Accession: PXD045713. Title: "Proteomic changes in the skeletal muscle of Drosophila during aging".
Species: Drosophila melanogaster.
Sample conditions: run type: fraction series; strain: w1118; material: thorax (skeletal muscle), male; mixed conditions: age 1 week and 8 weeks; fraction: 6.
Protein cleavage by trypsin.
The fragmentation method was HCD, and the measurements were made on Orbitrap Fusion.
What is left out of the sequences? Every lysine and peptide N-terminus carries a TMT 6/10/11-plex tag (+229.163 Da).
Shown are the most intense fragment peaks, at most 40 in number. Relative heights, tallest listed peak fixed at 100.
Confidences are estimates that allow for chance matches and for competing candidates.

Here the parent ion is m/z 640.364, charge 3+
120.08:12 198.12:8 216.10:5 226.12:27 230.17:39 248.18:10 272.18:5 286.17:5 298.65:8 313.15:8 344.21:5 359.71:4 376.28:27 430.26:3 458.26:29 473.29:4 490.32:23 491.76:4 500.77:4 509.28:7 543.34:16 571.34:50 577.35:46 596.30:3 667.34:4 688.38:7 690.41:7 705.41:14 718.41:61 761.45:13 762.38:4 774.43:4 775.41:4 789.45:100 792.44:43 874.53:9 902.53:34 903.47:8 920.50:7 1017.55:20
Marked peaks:
y1	376.28
y2	490.32
y3	577.35
y4	705.41
y5	792.44
y6	920.50
y7	1017.55
y7++	509.28
b1	344.21
b2	458.26
b3	571.34
b4	718.41
b5	789.45
b6	902.53
y2-NH3	473.29
y4-NH3	688.38
y5-H2O	774.43
y5-NH3	775.41
y6-NH3	903.47
y7-NH3++	500.77
a2	430.26
a3	543.34
a4	690.41
a5	761.45
a6	874.53
internal PQ-CO	198.12
internal QS	216.10
internal PQ	226.12
internal PQS	313.15
imm(F)	120.08
tag ion	230.17
ID: NNIFALPQSQSNK
Est. probability: 99%
Monoisotopic mass: 1918.0678 Da; Backbone bonds with an ion: 12 of 12; Observed mass: 1918.070 Da; Residues whose order the peaks leave open: none